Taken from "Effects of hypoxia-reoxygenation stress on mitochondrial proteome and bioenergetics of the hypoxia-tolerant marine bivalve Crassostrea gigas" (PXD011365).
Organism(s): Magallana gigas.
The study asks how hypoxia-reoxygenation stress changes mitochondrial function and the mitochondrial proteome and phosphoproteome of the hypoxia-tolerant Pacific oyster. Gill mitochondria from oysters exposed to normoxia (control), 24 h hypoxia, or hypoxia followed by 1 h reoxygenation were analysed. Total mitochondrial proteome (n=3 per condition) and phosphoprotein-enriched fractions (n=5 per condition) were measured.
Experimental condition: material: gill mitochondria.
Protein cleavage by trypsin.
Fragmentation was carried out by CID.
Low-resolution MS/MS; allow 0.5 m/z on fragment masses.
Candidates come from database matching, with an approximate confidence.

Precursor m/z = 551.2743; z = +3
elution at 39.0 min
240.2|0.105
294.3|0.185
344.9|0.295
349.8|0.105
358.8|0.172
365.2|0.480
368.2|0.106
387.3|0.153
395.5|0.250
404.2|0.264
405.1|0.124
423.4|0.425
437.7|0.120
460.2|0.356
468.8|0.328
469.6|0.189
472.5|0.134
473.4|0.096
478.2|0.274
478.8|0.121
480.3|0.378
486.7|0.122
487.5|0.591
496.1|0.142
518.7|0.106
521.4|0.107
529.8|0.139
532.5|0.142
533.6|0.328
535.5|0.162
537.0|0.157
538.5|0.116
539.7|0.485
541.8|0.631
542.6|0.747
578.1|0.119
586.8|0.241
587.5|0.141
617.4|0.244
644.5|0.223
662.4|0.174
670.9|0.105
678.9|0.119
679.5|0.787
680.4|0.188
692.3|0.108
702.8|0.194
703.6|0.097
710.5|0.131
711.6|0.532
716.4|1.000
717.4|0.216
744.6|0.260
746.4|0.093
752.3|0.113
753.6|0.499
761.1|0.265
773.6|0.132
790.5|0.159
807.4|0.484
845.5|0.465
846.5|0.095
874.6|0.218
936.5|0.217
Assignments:
| m/z | ion |
|---|---|
| 294.3 | y2 |
| 365.2 | y3 |
| 480.3 | y4 |
| 679.5 | y6 |
| 807.4 | y7 |
| 404.2 | y7++ |
| 936.5 | y8 |
| 468.8 | y8++ |
| 711.6 | y12++ |
| 761.1 | y13++ |
| 387.3 | b3 |
| 617.4 | b5 |
| 716.4 | b6 |
| 358.8 | b6++ |
| 845.5 | b7 |
| 423.4 | b7++ |
| 487.5 | b8++ |
| 586.8 | b10++ |
| 644.5 | b11++ |
| 753.6 | b13++ |
| 790.5 | y7-NH3 |
| 680.4 | y6 13C |
| 717.4 | b6 13C |
| 846.5 | b7 13C |
Peptide candidates: {"MVRETVEQQADAFK": 0.99}
PTMs: none | Elemental formula: C70H114N20O24S | Theoretical neutral mass: 1650.8036 Da | Mass error: -1.5 ppm | Backbone bonds with an ion: 11 of 13 | Measured neutral mass: 1650.801 Da